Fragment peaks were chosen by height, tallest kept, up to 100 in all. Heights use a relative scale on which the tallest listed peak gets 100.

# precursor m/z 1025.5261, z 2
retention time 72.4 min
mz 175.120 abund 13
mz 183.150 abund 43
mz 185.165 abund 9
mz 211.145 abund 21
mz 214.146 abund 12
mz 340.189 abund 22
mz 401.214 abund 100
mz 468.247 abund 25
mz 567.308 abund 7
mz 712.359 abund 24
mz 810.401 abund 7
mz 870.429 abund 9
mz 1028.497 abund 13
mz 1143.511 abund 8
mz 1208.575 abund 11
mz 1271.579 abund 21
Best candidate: LVPIEQVQDGTGTPVDPER
How sure: 90%
Modified residues: none; Chemical formula: C88H144N24O32; Error: -0.1 ppm; Explained intensity: 78%; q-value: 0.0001
Fragment ions: y1 (175.120); y3 (401.214); y6 (712.359); y8 (870.429); y10 (1028.497); y11 (1143.511); y12 (1271.579); a2 (185.165); internal PI-CO (183.150); internal PI (211.145); internal PIEQV (567.308)

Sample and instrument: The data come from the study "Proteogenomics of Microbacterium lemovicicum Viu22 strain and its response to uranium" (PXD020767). The specimen is from Microbacterium sp. LEw-1055. Recorded for this sample: strain: Viu22. The proteins were cleaved with trypsin. Spectra were acquired on Q Exactive HF.